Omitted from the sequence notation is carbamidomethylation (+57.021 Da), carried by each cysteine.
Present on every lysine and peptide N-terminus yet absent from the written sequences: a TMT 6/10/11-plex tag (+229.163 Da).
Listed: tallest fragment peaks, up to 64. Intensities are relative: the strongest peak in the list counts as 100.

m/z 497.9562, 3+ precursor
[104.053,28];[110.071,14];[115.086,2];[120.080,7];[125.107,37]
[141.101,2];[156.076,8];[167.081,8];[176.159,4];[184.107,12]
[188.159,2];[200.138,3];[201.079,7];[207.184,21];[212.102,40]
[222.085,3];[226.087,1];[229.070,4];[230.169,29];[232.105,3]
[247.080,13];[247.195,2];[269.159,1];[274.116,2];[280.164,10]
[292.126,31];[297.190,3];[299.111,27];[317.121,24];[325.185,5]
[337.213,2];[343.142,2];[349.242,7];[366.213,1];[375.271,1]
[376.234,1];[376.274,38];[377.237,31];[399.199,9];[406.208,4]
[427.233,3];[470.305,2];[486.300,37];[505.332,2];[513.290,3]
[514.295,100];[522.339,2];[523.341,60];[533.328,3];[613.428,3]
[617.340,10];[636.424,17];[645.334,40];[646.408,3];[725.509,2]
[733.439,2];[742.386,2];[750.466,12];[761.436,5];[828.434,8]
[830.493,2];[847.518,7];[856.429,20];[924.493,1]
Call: FHMPNIFK [near certain, 99%]
Chemical formula: C66[13C]8H112N14[15N]2O14S
Mass error: -0.4 ppm
Taxon: Nematostella vectensis
Measured neutral mass: 1490.847 Da
Residues the ladder does not order: none
Identified fragments: 104.05: immonium M, 110.07: immonium H, 120.08: immonium F, 184.11: int. PN-CO, 212.10: int. PN, 230.17: intact tag, 325.19: int. PNI, 343.14: int. MPN, 349.24: a1, 376.27: y1, 377.24: b1, 486.30: a2, 505.33: y2-H2O, 514.30: b2, 523.34: y2, 617.34: a3, 636.42: y3, 645.33: b3, 733.44: y4-NH3, 742.39: b4, 750.47: y4, 828.43: a5, 830.49: y5-NH3, 847.52: y5, 856.43: b5

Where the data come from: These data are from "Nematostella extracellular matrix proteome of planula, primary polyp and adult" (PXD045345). The sample is from Nematostella vectensis. Sample conditions: material: decellularized mesoglea (extracellular matrix). The enzyme used for digestion was trypsin. Acquisition instrument: Q Exactive.